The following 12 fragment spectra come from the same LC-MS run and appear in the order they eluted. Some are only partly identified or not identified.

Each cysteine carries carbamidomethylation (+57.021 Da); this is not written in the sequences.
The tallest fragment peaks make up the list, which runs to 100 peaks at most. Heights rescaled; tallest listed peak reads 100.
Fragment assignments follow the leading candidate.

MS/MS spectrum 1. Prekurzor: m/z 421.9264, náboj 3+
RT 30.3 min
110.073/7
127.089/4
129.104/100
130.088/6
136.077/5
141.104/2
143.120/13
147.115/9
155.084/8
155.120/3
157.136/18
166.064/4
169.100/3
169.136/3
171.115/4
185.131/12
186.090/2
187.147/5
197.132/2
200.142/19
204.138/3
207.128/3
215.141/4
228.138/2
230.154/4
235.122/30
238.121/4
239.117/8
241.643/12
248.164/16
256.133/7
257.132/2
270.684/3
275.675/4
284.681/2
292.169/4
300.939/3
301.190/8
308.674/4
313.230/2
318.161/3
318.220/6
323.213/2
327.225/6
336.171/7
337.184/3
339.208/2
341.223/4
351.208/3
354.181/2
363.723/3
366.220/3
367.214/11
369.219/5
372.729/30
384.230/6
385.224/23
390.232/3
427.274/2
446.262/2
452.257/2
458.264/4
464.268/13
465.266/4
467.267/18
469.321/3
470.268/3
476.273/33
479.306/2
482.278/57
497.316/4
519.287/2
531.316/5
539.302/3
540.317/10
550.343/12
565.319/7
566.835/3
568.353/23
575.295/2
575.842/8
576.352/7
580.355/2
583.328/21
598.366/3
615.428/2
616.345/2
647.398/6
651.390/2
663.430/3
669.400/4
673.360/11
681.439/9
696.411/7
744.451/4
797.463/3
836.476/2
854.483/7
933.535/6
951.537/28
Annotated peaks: {"y1-H2O": 129.104, "y4": 482.278, "y9(2+)": 476.273, "int(PH)": 235.122, "y9": 951.537, "y3": 385.224, "b6": 568.353, "y5": 583.328, "int(AK)": 200.142, "y9-H2O(2+)": 467.267, "a2": 157.136, "y2": 248.164, "y4-H2O": 464.268, "y4(2+)": 241.643, "b2": 185.131, "b6-H2O": 550.343, "y3-H2O": 367.214, "y10(2+)": 540.317, "y1": 147.115, "b7": 681.439, "y11(2+)": 575.842, "int(HT)": 239.117, "int(PG)": 155.084, "int(PGT)": 256.133, "y5-H2O": 565.319, "y8": 854.483, "immonium H": 110.073, "int(TPH)": 336.171, "y6": 696.411, "y11(3+)": 384.230, "y1-NH3": 130.088, "y9-H2O": 933.535, "y10-H2O(2+)": 531.316, "int(TI-CO)": 187.147, "int(PGTI)": 369.219, "b7(2+)": 341.223, "int(TI)": 215.141, "b6-H2O(2+)": 275.675, "y2-H2O": 230.154, "int(PGT-H2O)": 238.121, "y5(2+)": 292.169, "int(PG-CO)": 127.089, "y7-H2O(2+)": 390.232, "y11-H2O(2+)": 566.835, "y7": 797.463, "b7-H2O": 663.430, "int(PGTIT)": 470.268, "int(PH-CO)": 207.128, "int(TPH-H2O)": 318.161, "b4-NH3(2+)": 197.132, "b3": 313.230, "y8-H2O": 836.476, "b6(2+)": 284.681}
Best candidate: LAKPGTITPHTK [99%]
Calculated monoisotopic mass: 1262.7347 Da | Mass error: +17.9 ppm | Bond coverage: 11 of 11 | Species: Carnobacterium maltaromaticum

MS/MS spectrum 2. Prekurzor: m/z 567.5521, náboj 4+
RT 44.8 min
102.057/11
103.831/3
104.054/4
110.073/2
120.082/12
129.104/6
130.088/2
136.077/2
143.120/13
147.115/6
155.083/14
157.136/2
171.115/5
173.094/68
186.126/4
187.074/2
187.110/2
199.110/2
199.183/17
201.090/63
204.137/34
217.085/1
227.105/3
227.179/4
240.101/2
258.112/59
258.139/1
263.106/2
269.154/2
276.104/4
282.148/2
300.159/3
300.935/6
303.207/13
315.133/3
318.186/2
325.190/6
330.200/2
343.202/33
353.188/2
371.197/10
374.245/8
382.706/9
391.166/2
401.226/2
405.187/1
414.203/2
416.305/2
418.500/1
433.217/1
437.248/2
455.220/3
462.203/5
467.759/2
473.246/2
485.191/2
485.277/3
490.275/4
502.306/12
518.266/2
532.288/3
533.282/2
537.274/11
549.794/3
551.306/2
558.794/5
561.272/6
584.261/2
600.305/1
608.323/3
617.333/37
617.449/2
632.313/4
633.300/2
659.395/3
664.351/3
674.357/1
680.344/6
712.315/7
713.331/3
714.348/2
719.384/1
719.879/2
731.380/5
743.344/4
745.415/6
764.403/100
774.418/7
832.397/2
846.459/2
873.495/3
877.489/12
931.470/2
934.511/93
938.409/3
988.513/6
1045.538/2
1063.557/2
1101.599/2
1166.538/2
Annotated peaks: {"a2": 199.183, "immonium E": 102.057, "y6": 774.418, "y1-H2O": 129.104, "y1": 147.115, "y17(3+)": 680.344, "y8": 988.513, "immonium M": 104.054, "b2": 227.179, "y5": 659.395, "y7": 873.495, "y15(3+)": 608.323, "y11(2+)": 664.351, "y1-NH3": 130.088, "b9(2+)": 518.266, "y3": 416.305, "immonium H": 110.073, "y12-NH3(2+)": 719.879, "y7(2+)": 437.248, "y5(2+)": 330.200, "y9": 1101.599, "y9(2+)": 551.306, "y14(2+)": 846.459, "y12-H2O(2+)": 719.384}
Best candidate: IISEMHVQPEIDVDNEIRK with an M+2 precursor [90%]
Calculated monoisotopic mass: 2264.1471 Da | Bond coverage: 12 of 18 | Species: Carnobacterium maltaromaticum

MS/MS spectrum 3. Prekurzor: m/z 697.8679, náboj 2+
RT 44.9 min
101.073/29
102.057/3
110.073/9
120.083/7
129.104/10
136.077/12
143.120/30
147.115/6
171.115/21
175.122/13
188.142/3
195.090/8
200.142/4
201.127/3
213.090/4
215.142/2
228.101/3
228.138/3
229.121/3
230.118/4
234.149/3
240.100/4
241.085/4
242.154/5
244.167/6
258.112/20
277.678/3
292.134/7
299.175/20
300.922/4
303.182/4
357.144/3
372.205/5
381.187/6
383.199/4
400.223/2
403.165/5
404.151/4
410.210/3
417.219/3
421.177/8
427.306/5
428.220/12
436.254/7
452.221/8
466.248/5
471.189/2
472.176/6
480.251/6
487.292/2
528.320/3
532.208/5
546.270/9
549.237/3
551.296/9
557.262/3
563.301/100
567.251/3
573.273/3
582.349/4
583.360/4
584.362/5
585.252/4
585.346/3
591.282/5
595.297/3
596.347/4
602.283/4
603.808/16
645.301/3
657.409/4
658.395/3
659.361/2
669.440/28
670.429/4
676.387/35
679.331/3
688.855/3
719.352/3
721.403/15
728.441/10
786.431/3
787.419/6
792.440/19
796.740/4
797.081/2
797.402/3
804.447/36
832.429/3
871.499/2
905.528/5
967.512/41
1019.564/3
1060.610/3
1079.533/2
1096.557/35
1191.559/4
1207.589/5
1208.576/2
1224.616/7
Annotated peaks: {"y8": 792.440, "y7": 721.403, "y1-H2O": 129.104, "y8-CH4SO": 728.441, "y5": 551.296, "y4": 452.221, "y1": 147.115, "b5-NH3": 472.176, "y3": 381.187, "y9": 905.528, "b6": 602.283, "b6-NH3": 585.252, "y10": 1019.564, "y2": 234.149, "immonium E": 102.057, "b3-H2O": 228.101, "parent-NH3(2+)": 688.855, "b4-H2O": 357.144, "b5-H2O": 471.189, "y5-CH4SO": 487.292}
Best candidate: SGTENLAGIVAM(+15.99)SK with an M+1 precursor [90%]
Calculated monoisotopic mass: 1392.6919 Da | Bond coverage: 9 of 13 | Species: Carnobacterium maltaromaticum

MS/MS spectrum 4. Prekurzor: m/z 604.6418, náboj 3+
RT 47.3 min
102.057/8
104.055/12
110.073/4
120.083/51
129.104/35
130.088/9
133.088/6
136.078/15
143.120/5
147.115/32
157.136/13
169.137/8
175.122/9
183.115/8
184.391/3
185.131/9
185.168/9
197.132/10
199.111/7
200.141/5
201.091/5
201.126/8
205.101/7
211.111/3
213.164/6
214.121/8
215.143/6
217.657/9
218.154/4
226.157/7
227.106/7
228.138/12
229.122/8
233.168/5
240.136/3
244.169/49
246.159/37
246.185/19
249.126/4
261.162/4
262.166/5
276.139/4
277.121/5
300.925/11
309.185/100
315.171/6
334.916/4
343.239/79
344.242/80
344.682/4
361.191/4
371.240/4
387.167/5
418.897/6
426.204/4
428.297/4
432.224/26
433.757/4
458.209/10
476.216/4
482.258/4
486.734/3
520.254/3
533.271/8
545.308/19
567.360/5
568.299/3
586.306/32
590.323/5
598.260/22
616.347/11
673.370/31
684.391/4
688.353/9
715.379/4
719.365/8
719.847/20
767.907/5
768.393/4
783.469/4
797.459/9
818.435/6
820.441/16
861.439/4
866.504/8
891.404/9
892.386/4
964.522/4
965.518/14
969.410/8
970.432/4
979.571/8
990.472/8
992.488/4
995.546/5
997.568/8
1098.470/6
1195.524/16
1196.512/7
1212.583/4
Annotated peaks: {"immonium F": 120.083, "y2": 246.159, "y7": 673.370, "y4": 432.224, "y5": 545.308, "y8": 820.441, "immonium M": 104.055, "y6": 616.347, "b8": 891.404, "y1": 175.122, "b9": 990.472, "immonium E": 102.057, "y14(2+)": 767.907, "y3": 361.191, "b9-H2O(2+)": 486.734}
Best candidate: GSMTQEKEVFGAIADAR with an M+2 precursor [99%]
Calculated monoisotopic mass: 1808.8727 Da | Bond coverage: 10 of 16 | Species: Carnobacterium maltaromaticum

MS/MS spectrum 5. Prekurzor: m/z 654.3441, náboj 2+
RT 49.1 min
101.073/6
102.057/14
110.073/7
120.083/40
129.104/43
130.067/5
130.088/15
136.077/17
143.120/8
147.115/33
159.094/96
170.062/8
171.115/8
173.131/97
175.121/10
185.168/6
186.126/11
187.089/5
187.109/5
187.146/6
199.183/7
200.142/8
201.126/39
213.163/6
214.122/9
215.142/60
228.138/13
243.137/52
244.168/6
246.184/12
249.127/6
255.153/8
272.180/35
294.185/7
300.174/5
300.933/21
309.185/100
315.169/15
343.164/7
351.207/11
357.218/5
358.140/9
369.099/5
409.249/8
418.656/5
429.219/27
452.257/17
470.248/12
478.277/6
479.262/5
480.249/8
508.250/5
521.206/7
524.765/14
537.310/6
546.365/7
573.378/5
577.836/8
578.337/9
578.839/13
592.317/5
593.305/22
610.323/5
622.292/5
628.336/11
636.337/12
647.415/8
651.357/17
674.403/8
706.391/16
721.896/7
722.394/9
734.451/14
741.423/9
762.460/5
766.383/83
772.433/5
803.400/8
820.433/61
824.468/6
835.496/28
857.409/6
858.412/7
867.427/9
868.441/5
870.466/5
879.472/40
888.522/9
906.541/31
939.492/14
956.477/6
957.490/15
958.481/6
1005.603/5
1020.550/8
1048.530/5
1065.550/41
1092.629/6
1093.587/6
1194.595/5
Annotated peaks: {"immonium W": 159.094, "y6": 766.383, "a2": 215.142, "b2": 243.137, "y1-H2O": 129.104, "y8": 1065.550, "y7": 879.472, "y1": 147.115, "b3": 429.219, "y5": 651.357, "immonium Y": 136.077, "y1-NH3": 130.088, "immonium E": 102.057, "y8-NH3(2+)": 524.765, "y2": 246.184, "int(N(+0.98)NQ)": 358.140, "y3": 409.249, "int(IN(+0.98)N)": 343.164, "int(N(+0.98)NQY)": 521.206, "y4": 537.310, "immonium Q": 101.073, "y9": 1194.595, "y8-NH3": 1048.530}
Best candidate: LEWIN(+0.98)NQYVK [95%]
Calculated monoisotopic mass: 1306.6558 Da | Mass error: +13.7 ppm | Bond coverage: 9 of 9

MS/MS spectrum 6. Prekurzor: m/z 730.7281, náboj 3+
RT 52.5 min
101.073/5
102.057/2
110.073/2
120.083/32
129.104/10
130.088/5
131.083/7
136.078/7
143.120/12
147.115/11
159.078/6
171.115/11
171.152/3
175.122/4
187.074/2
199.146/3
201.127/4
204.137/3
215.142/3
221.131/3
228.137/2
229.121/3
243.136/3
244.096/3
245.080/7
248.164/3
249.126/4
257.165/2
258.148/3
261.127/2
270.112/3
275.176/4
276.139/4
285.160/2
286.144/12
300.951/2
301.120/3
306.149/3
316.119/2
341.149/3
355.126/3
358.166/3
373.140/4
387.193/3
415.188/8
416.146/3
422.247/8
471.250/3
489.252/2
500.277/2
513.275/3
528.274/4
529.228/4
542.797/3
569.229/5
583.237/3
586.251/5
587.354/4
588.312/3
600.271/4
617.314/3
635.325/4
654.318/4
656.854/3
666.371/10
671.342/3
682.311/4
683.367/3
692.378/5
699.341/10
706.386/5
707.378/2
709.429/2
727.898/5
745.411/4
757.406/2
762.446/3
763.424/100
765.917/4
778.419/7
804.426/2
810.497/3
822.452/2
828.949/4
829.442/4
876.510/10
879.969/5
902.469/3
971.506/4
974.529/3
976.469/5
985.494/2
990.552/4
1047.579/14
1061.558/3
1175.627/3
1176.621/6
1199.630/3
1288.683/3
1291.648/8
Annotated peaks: {"immonium F": 120.083, "y1": 147.115, "a2": 129.104, "y13-H2O(2+)": 692.378, "y16(2+)": 879.969, "immonium Q": 101.073, "y1-NH3": 130.088, "y5": 587.354, "y14(2+)": 765.917, "y11(2+)": 588.312, "b8": 902.469, "y9": 974.529, "y10": 1061.558, "y2": 248.164, "y12": 1288.683, "immonium E": 102.057, "y14-NH3(2+)": 757.406, "y15(2+)": 822.452}
Best candidate: VGFQDIEILNSSN(+0.98)GKPEITK [80%]

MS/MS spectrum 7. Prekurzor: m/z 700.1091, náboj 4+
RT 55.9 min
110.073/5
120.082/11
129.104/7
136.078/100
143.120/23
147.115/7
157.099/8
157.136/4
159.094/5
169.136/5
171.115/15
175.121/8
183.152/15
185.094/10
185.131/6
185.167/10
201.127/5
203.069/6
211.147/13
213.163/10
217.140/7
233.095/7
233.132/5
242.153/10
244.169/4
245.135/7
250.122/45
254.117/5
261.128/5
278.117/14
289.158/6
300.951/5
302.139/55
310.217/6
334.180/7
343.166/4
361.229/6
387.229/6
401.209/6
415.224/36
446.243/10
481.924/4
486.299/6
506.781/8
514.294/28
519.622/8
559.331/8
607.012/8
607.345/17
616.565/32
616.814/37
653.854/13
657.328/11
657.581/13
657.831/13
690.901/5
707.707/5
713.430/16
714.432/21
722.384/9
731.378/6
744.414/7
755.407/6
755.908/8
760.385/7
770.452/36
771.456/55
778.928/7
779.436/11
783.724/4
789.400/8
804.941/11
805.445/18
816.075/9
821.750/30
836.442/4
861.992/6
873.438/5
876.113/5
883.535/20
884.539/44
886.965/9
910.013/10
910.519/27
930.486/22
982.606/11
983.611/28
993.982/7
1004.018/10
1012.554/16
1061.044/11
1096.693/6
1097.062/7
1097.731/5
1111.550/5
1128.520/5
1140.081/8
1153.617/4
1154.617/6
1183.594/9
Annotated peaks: {"immonium Y": 136.078, "y22(4+) M+1": 616.814, "y22(4+)": 616.565, "y22(3+)": 821.750, "a2": 143.120, "y16(2+)": 930.486, "b2": 171.115, "y23(4+) M+1": 657.581, "y23(4+) M+2": 657.831, "y11(2+)": 653.854, "y23(4+)": 657.328, "y18(2+)": 1061.044, "immonium F": 120.082, "y13(2+) M+1": 779.436, "y17(2+)": 1004.018, "y12(2+)": 722.384, "y15(2+)": 886.965, "y21(2+)": 1183.594, "y21(3+)": 789.400, "y1": 175.121, "y20(2+)": 1140.081, "y13(3+)": 519.622, "b3": 334.180, "y13(2+)": 778.928, "y20(3+)": 760.385, "y19(3+)": 731.378, "immonium H": 110.073, "y23(3+)": 876.113, "y12(3+)": 481.924, "int(PSSA)": 343.166, "y14(2+)": 836.442}
Best candidate: GIYPSSANFSTDLHSLGQYIQEGRR with an M+1 precursor [99%]
Calculated monoisotopic mass: 2795.3627 Da | Bond coverage: 14 of 24

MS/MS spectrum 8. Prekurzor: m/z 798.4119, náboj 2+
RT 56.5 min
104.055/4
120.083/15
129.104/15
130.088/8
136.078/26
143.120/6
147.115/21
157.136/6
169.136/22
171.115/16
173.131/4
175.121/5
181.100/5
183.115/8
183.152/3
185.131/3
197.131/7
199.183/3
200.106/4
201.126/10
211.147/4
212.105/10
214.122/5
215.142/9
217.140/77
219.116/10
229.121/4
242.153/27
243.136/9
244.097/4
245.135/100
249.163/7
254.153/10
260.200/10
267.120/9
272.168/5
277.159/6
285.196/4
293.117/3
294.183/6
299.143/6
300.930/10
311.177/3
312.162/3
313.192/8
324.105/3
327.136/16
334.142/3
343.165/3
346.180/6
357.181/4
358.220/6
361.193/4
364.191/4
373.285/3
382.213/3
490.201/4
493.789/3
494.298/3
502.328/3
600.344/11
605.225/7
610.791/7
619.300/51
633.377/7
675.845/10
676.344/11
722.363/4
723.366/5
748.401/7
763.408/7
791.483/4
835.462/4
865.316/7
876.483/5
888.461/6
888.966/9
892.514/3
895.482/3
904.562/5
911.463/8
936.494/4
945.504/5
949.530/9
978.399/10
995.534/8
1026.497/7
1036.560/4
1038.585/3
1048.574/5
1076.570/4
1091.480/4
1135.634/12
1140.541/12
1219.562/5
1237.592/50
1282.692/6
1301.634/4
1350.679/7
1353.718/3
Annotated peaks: {"b2": 245.135, "a2": 217.140, "y10(2+)": 619.300, "y10": 1237.592, "immonium Y": 136.078, "y1": 147.115, "int(PND)": 327.136, "y1-H2O": 129.104, "y9": 1140.541, "y11(2+) M+1": 676.344, "int(PN)": 212.105, "y2": 260.200, "y11(2+)": 675.845, "int(EI-CO)": 215.142, "int(EI)": 243.136, "y1-NH3": 130.088, "y7": 911.463, "y8": 1026.497, "int(PNDYD)": 605.225, "y6": 748.401, "y10-NH3(2+)": 610.791, "y5": 633.377, "y11": 1350.679, "b3": 358.220, "int(PNDY)": 490.201, "immonium M": 104.055, "int(LP)": 211.147, "y4": 502.328, "y3": 373.285, "int(LP-CO)": 183.152}
Best candidate: IMLPNDYDMEIIK with an M+1 precursor [99%]
Calculated monoisotopic mass: 1593.7783 Da | Bond coverage: 11 of 12 | Species: Carnobacterium maltaromaticum

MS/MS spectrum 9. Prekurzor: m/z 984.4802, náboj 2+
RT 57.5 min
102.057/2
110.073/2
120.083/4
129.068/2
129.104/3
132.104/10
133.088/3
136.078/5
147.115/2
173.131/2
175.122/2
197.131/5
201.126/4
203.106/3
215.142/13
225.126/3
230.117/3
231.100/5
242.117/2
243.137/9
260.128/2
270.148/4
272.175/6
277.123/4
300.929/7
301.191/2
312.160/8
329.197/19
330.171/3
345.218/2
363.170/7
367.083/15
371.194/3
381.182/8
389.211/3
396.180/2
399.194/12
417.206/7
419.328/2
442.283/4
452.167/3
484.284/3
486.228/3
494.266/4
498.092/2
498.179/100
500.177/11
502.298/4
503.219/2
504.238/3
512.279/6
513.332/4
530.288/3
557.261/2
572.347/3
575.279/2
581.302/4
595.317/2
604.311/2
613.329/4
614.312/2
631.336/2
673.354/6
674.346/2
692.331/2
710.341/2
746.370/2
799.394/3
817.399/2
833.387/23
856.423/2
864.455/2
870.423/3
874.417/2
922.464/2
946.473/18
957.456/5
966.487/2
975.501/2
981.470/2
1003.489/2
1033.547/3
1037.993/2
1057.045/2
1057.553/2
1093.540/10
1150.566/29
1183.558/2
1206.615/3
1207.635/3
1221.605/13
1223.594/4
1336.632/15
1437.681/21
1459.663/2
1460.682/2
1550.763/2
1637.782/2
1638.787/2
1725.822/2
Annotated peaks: {"y10": 1150.566, "y7": 833.387, "y13": 1437.681, "y3": 329.197, "y8": 946.473, "y12": 1336.632, "a2": 215.142, "y11": 1221.605, "b4-H2O": 399.194, "y9": 1093.540, "b2": 243.137, "b3-H2O": 312.160, "b4": 417.206, "b5-H2O": 512.279, "y2": 272.175, "y6": 673.354, "immonium F": 120.083, "b6-H2O": 613.329, "y4": 442.283, "int(IS)": 201.126, "b2-H2O": 225.126, "b8-H2O": 799.394, "b3": 330.171, "a4": 389.211, "b5": 530.288, "b8": 817.399, "y14": 1550.763, "b9-H2O": 856.423, "b6": 631.336, "y1": 175.122, "a1": 102.057, "b7": 746.370, "b15": 1638.787, "int(AG)": 129.068, "int(IS-CO)": 173.131, "b10-H2O": 1003.489, "b9": 874.417, "y15": 1637.782, "y13-H2O(2+)": 710.341}
Best candidate: EISSLTDAGFICCALGPR with an M+1 precursor [90%]
Calculated monoisotopic mass: 1965.9288 Da | Bond coverage: 15 of 17 | Species: Carnobacterium maltaromaticum

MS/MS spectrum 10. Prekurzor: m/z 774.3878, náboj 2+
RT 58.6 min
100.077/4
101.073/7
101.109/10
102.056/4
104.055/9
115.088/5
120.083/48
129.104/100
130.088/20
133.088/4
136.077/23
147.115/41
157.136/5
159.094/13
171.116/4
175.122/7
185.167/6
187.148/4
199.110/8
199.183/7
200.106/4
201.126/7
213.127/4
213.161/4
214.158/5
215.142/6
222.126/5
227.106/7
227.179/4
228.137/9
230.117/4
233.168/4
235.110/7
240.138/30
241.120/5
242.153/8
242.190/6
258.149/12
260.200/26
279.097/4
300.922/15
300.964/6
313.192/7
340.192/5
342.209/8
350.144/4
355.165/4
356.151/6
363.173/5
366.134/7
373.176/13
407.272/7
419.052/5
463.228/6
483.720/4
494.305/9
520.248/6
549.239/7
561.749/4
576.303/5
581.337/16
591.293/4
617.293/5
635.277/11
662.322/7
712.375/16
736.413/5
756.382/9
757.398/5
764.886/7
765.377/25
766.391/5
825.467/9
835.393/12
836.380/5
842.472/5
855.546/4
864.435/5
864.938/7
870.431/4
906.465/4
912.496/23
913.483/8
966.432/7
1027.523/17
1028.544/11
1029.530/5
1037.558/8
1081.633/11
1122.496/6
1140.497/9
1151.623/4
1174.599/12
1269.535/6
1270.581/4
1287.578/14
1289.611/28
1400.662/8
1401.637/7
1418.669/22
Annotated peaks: {"y1-H2O": 129.104, "immonium F": 120.083, "y1": 147.115, "b2-H2O": 240.138, "y11": 1289.611, "y2": 260.200, "parent-NH3(2+)": 765.377, "y8": 912.496, "y12": 1418.669, "y1-NH3": 130.088, "y9": 1027.523, "y5": 581.337, "y6": 712.375, "b11": 1287.578, "b3": 373.176, "y10": 1174.599, "b2": 258.149, "b7": 835.393, "b5": 635.277, "a1": 101.109, "b10": 1140.497, "immonium M": 104.055, "y4": 494.305, "y7": 825.467, "b12": 1400.662, "y3": 407.272, "y12-NH3": 1401.637, "int(SL)": 201.126, "b8": 966.432, "parent-H2O(2+)": 764.886, "int(SF)": 235.110, "b10-H2O": 1122.496, "b3-NH3": 356.151, "y2-H2O": 242.190, "int(FDSL)": 463.228, "b4": 520.248, "b2-NH3": 241.120, "b8(2+)": 483.720, "b10-H2O(2+)": 561.749, "b3-H2O": 355.165, "immonium E": 102.056}
Best candidate: KEDFDSLMSSFIK with an M+1 precursor [99%]
Calculated monoisotopic mass: 1545.7385 Da | Bond coverage: 12 of 12 | Species: Carnobacterium maltaromaticum

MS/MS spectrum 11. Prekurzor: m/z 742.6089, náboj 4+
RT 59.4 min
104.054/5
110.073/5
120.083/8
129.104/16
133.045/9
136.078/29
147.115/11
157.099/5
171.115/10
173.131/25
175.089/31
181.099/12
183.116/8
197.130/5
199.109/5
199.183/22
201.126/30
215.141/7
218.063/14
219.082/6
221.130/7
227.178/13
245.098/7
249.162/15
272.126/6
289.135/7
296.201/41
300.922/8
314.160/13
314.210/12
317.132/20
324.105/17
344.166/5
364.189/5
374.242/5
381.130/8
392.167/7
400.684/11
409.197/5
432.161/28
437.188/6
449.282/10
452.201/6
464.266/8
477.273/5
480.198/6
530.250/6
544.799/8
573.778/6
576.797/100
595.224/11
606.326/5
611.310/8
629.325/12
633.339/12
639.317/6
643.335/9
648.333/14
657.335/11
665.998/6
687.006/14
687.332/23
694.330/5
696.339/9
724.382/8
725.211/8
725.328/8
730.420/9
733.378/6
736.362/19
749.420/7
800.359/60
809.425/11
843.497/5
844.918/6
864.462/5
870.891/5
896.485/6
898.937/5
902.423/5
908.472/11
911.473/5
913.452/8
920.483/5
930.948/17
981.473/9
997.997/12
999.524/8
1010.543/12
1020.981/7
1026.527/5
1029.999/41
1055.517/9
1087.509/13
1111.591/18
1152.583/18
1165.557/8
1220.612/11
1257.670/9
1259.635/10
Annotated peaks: {"y6": 800.359, "y18(2+)": 1029.999, "b3-H2O": 296.201, "b2": 201.126, "immonium Y": 136.078, "int(CGVD)": 432.161, "a2": 173.131, "int(CGV)": 317.132, "y6-CH4SO": 736.362, "y16(2+)": 930.948, "y1-H2O": 129.104, "y18(3+)": 687.006, "y19(2+)": 1087.509, "b3": 314.210, "y18-CH4SO(2+)": 997.997, "y1": 147.115, "y6(2+)": 400.684, "y10": 1220.612, "a4": 449.282, "immonium C(cam)": 133.045, "y17(2+)": 981.473, "y19-CH4SO(2+)": 1055.517, "immonium F": 120.083, "y21(2+)": 1165.557, "y7": 913.452, "int(YCG)": 381.130, "b2-H2O": 183.116, "y3-NH3": 392.167, "y18-H2O(2+)": 1020.981, "y14(2+)": 844.918, "y9-NH3(2+)": 573.778, "int(LYC)": 437.188, "int(YCGV)": 480.198, "int(GVD)": 272.126, "y8": 1026.527, "b6": 694.330, "immonium H": 110.073, "int(SLY)": 364.189, "b17(2+)": 902.423, "y3": 409.197, "immonium M": 104.054, "b4": 477.273}
Best candidate: ISLYCGVDPTGDSMHIGHLIPFM(+15.99)MMK with an M+1 precursor [80%]; or ISLYCGVDPTGDSMHIGHLIPFMM(+15.99)MK with an M+1 precursor [10%]; or ISLYCGVDPTGDSMHIGHLIPFMMM(+15.99)K with an M+1 precursor [10%]
The fragments leave the site open.

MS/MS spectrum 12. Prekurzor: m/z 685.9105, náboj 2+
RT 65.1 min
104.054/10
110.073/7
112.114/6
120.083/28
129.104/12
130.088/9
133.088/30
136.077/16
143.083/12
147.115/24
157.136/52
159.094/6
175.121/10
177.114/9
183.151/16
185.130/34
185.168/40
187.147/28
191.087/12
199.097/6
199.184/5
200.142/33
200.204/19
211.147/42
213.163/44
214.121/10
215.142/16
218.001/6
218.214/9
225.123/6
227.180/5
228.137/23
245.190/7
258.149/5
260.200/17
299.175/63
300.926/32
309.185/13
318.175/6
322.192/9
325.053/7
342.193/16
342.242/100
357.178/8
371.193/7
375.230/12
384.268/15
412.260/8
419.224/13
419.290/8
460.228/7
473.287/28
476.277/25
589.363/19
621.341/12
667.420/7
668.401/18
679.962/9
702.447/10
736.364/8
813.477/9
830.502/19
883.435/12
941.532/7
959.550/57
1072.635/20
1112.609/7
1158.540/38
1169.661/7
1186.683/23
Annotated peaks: {"b3": 299.175, "y8": 959.550, "a2": 157.136, "b2": 185.130, "y4": 476.277, "y1": 147.115, "y10": 1186.683, "y9": 1072.635, "y7": 830.502, "y5": 589.363, "y2": 260.200, "a4": 384.268, "y1-H2O": 129.104, "y3": 375.230, "y6": 702.447, "y7-NH3": 813.477, "y1-NH3": 130.088, "b4": 412.260, "int(NIE)": 357.178, "y8-H2O": 941.532, "y10-NH3": 1169.661}
Best candidate: ALNIEQIITDLK [75%]

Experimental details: Recorded for this sample: material: bacterial cells; medium: meat simulation medium; time: exponential growth phase. Digestion: trypsin. Instrument: Q Exactive HF-X; fragmentation: HCD.